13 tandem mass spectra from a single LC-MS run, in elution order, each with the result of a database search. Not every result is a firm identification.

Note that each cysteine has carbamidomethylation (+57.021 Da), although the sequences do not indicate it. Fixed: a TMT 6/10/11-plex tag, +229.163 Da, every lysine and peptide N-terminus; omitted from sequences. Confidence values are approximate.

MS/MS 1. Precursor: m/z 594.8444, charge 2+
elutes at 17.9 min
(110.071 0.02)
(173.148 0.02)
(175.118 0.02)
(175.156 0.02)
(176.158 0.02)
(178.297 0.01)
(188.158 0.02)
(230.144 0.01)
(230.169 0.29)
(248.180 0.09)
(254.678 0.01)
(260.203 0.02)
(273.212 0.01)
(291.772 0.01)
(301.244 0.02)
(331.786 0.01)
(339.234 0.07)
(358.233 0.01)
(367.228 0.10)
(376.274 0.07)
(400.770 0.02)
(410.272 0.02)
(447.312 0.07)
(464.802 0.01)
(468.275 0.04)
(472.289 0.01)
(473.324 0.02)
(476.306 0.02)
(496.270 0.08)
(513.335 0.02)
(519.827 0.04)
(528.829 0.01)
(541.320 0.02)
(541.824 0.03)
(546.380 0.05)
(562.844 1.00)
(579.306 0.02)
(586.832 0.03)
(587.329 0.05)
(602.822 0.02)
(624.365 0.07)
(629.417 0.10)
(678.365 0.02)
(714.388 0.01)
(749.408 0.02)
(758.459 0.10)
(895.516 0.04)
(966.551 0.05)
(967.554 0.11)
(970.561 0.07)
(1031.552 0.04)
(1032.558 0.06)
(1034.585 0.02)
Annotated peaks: nothing assigned
Possible sequences: unidentified
Measured neutral mass: 1187.674 Da

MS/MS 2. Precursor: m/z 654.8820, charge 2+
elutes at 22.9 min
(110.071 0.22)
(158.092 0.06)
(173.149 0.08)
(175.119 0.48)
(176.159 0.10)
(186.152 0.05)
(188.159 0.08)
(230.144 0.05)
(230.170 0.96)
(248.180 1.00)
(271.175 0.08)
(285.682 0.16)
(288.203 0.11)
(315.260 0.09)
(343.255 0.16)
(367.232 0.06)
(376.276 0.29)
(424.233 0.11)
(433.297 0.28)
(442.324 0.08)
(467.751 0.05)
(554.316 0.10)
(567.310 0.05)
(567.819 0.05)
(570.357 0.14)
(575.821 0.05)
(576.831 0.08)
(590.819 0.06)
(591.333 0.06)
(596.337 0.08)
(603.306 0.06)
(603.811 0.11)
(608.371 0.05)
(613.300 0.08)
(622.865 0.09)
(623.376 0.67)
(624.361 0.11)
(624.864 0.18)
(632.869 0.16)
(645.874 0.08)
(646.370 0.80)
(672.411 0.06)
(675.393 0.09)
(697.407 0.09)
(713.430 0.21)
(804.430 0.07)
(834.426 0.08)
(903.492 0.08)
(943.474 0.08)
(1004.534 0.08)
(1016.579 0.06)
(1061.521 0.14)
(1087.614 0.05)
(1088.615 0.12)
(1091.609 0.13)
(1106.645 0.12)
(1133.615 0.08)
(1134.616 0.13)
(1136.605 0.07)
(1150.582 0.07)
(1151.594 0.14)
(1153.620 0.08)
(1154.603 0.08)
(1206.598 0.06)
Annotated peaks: nothing assigned
Possible sequences: unidentified
Measured neutral mass: 1307.749 Da

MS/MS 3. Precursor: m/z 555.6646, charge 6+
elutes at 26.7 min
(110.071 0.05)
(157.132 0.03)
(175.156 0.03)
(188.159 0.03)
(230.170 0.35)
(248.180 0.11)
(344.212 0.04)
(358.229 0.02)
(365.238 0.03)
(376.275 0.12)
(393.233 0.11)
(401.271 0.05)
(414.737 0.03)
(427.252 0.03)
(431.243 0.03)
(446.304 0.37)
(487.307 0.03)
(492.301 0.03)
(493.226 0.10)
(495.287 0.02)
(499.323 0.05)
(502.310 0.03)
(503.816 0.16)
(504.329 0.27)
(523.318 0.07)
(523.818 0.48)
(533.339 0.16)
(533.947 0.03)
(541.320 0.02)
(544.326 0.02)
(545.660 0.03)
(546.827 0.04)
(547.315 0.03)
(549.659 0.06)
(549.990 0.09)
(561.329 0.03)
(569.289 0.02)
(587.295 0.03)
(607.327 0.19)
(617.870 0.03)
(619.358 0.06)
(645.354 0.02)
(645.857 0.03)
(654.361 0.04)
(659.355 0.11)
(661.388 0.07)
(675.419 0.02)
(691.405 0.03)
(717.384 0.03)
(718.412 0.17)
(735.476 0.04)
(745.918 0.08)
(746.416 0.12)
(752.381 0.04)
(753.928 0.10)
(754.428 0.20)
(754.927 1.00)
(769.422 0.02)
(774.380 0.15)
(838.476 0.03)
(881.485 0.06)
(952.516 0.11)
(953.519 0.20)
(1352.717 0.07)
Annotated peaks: nothing assigned
Possible sequences: not identified
Measured neutral mass: 3327.944 Da

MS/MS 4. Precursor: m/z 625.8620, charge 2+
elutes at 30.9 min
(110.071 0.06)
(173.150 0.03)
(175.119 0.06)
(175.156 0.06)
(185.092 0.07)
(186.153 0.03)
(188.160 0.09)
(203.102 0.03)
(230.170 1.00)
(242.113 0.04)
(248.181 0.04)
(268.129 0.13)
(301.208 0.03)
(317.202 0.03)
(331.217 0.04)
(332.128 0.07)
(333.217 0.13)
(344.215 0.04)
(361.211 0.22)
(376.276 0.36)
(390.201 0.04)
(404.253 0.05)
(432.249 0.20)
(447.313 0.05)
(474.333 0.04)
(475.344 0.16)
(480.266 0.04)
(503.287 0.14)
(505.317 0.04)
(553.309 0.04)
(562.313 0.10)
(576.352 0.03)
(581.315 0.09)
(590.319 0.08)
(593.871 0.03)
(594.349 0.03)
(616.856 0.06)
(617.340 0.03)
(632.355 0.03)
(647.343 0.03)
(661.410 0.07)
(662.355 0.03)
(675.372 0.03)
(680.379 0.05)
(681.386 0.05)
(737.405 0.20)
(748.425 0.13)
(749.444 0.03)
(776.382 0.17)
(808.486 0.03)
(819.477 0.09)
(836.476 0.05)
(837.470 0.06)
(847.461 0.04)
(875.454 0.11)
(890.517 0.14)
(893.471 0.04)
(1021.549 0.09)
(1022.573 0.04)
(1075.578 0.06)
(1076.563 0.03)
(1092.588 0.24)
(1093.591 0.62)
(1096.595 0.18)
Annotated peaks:
ion	m/z
y1 +K	376.276
y2 +E	505.317
y4 +GV	661.410
y6 +AS	819.477
y7 +A	890.517
b1 +M	361.211
b2 +A	432.249
b3 +A	503.287
b4 +S	590.319
b5 +G	647.343
b7 +VE	875.454
a1	333.217
a2	404.253
a7	847.461
parent-18^2+	616.856
tag ion	230.170
Possible sequences:
#1 MAASGVEK (high, 90%)
Precursor mass error: -0.9 ppm; Bonds covered: 7 of 7; Measured neutral mass: 1249.709 Da

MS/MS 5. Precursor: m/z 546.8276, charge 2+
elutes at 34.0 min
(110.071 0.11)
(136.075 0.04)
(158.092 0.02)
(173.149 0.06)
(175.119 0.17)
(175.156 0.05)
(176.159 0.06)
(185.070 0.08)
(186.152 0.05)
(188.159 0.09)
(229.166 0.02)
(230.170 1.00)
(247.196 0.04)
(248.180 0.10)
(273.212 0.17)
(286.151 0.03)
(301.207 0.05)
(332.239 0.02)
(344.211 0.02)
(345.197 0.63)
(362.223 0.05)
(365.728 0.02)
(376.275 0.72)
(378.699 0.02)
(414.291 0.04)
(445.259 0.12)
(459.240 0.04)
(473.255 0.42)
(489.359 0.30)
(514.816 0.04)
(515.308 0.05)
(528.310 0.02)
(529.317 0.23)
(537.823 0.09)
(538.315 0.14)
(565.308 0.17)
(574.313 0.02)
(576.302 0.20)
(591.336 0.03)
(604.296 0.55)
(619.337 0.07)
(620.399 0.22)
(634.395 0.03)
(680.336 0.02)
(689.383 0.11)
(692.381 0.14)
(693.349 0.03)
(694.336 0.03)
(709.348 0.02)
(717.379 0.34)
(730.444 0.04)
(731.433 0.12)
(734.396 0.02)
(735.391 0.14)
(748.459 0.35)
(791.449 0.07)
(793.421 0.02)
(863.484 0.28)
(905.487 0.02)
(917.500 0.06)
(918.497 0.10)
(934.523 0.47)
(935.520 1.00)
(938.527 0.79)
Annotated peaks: nothing assigned
Possible sequences: no peptide assigned
Measured neutral mass: 1091.641 Da

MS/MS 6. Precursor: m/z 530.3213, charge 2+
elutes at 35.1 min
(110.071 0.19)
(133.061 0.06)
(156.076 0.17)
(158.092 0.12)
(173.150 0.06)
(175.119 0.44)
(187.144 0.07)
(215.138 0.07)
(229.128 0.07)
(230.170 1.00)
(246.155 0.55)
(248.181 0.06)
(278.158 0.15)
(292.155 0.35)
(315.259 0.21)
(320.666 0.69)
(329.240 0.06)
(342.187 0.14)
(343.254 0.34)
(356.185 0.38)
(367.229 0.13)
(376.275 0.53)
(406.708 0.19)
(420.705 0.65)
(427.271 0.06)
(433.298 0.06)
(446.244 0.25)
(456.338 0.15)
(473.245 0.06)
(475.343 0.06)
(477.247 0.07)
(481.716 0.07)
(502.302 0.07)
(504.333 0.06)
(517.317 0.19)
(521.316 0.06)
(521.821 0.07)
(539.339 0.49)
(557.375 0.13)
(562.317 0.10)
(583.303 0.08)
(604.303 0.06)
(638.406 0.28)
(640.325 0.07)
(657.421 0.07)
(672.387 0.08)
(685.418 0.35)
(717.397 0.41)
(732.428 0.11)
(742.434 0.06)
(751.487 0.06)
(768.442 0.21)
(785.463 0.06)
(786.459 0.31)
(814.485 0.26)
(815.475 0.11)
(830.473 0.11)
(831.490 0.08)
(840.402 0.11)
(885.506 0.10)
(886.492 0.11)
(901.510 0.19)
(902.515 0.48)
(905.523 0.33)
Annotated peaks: nothing assigned
Possible sequences: unassigned
Measured neutral mass: 1058.628 Da

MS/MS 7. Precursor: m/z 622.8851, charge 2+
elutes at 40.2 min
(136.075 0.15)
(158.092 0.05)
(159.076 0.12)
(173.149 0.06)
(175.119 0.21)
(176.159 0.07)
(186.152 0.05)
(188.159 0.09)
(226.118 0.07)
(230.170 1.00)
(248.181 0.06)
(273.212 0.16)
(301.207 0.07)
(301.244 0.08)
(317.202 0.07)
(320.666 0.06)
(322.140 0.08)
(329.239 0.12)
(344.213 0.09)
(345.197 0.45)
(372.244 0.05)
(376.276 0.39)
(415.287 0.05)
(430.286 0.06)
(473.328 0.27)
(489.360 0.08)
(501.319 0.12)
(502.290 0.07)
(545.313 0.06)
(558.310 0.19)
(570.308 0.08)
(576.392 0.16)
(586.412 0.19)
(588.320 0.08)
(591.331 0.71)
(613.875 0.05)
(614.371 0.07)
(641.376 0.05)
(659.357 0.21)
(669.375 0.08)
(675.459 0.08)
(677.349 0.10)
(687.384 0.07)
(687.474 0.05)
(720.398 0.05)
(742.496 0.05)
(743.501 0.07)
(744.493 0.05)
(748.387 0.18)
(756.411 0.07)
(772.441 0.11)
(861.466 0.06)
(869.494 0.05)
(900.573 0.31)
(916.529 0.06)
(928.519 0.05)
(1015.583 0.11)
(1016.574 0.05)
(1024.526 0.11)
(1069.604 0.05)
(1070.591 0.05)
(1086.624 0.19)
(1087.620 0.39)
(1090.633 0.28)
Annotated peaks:
ion	m/z
y1 +K	376.276
y2 +I	489.360
y3 +S	576.392
y4 +V	675.459
y6 +PQ	900.573
b1 +D	345.197
b3 +PQ	570.308
b4 +V	669.375
b5 +S	756.411
b6 +I	869.494
a1	317.202
parent-18^2+	613.875
parent-17^2+	614.371
tag ion	230.170
Possible sequences:
#1 DPQVSIK (moderate, 65%)
#2 another sequence or form (very low, 35%)
Measured neutral mass: 1243.756 Da

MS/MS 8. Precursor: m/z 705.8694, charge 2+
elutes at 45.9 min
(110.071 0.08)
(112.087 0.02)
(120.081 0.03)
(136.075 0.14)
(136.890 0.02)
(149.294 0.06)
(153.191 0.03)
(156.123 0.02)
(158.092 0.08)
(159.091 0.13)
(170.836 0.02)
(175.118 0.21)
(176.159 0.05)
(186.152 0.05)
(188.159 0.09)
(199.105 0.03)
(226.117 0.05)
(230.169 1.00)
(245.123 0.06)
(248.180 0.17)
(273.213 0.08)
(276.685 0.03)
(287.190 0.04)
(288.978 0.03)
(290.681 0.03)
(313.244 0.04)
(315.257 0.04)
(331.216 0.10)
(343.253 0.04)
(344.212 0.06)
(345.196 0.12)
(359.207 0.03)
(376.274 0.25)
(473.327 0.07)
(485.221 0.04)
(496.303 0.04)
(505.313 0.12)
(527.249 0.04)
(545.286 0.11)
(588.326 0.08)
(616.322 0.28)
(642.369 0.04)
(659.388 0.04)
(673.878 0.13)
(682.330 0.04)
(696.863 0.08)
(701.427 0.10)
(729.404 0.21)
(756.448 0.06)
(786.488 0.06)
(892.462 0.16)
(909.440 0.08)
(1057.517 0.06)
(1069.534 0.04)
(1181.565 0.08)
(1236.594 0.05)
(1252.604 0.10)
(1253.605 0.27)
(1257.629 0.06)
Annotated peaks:
ion	m/z
y1 +R	175.118
y5	682.330
b1 +G	287.190
b2 +G	344.212
b4 +SN	545.286
b5 +A	616.322
b6 +I	729.404
b7 +Y	892.462
y1-17	158.092
y2-17	245.123
a5	588.326
parent-18^2+	696.863
imm. R-17	112.087
imm. Y	136.075
imm. W	159.091
tag ion	230.169
Possible sequences:
#1 GGSNAIYWASR (high, 85%)
#2 another sequence or form (very low, 15%)
Precursor mass error: -0.9 ppm; Bonds covered: 7 of 10; Measured neutral mass: 1409.724 Da

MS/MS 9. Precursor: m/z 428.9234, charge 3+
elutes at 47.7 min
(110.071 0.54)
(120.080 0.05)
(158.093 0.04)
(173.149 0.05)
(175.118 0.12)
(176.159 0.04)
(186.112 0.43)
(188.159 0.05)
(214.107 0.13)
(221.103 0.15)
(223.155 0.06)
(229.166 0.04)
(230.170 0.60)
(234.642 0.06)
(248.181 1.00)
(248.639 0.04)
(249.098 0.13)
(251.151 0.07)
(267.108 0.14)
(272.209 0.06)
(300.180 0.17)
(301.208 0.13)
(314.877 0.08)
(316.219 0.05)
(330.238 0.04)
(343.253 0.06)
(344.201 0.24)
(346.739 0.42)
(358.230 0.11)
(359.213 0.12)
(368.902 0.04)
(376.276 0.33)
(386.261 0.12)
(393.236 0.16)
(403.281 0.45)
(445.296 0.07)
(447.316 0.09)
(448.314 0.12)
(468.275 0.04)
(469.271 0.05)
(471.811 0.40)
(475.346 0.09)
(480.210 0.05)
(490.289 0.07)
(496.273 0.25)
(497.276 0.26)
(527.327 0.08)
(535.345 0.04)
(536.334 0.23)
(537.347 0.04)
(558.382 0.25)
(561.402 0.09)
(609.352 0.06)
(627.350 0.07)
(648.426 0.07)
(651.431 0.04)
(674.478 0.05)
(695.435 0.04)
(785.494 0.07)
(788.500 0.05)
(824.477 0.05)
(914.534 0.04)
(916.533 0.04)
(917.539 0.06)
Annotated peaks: nothing assigned
Possible sequences: unidentified
Measured neutral mass: 1283.748 Da

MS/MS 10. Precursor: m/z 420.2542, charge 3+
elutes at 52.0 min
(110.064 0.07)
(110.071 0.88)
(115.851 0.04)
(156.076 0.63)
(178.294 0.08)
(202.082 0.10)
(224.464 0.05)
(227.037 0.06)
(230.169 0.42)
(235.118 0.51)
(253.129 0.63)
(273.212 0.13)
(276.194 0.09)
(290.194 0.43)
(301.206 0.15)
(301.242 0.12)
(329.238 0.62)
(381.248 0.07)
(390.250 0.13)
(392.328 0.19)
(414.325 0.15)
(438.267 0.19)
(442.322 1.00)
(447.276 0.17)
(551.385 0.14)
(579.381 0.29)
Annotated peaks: nothing assigned
Possible sequences: unidentified
Measured neutral mass: 1257.741 Da

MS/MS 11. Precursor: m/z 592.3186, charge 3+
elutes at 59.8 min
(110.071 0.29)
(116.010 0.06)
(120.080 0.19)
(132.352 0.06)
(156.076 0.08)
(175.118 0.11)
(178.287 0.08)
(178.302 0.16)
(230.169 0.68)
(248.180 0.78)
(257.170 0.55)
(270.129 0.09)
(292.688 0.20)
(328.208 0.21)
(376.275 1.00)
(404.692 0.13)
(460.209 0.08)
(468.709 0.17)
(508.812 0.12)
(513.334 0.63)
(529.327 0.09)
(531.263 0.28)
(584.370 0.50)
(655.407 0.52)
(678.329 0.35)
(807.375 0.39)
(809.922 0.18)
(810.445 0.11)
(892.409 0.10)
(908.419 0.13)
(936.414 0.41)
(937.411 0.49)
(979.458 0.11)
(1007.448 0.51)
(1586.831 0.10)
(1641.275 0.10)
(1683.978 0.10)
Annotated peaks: nothing assigned
Possible sequences: unknown
Measured neutral mass: 1773.934 Da

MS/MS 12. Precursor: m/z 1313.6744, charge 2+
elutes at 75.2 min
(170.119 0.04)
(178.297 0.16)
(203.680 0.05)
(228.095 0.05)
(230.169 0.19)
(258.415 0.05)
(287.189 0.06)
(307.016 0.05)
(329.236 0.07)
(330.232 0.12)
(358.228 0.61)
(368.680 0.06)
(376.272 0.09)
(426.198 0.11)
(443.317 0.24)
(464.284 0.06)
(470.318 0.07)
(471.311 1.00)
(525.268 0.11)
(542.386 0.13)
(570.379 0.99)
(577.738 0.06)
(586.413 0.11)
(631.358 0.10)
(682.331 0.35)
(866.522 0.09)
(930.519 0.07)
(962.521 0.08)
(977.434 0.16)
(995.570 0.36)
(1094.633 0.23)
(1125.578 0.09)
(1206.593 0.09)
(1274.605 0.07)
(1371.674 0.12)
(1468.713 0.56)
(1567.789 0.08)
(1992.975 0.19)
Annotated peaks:
ion	m/z
y5	682.331
b1 +G	287.189
b2 +A	358.228
b3 +I	471.311
b4 +V	570.379
b7 +PAQ	866.522
b8 +E	995.570
b9 +V	1094.633
y11-64	1274.605
y12-64	1371.674
y13-64	1468.713
y14-64	1567.789
y18-64	1992.975
a2	330.232
a3	443.317
a4	542.386
int(PAQE)	426.198
int(PAQEV)	525.268
tag ion	230.169
Possible sequences:
#1 GAIVPAQEVPPPTVPM[Oxidation]DYSWAR (moderate, 80%)
#2 another sequence or form (very low, 20%)
Measured neutral mass: 2625.334 Da

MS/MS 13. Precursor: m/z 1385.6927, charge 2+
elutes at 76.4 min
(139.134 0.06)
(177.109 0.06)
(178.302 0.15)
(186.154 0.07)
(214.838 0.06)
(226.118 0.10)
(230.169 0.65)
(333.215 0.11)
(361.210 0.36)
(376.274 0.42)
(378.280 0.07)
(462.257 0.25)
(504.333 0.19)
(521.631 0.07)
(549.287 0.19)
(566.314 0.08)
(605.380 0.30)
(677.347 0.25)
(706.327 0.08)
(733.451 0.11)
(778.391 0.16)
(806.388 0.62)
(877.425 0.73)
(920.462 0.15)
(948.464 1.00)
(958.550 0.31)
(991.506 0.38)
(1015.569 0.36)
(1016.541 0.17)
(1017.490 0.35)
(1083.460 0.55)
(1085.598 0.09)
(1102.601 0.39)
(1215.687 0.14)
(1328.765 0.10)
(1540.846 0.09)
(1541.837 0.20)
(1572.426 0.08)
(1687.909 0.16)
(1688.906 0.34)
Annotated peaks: nothing assigned
Possible sequences: unknown
Measured neutral mass: 2769.371 Da

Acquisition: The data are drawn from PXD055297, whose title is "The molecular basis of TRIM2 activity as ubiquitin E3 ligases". The study's record names Homo sapiens and Mus musculus. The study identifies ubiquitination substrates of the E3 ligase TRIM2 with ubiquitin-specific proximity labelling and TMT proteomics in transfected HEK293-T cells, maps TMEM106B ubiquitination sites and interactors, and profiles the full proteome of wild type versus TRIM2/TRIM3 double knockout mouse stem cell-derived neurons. Conditions of this sample: method: TMT isobaric labelling, high pH reversed-phase fractionation, nanoLC-MS/MS DDA; fraction: fraction 11. Protease used: trypsin. How were the ions fragmented? By HCD.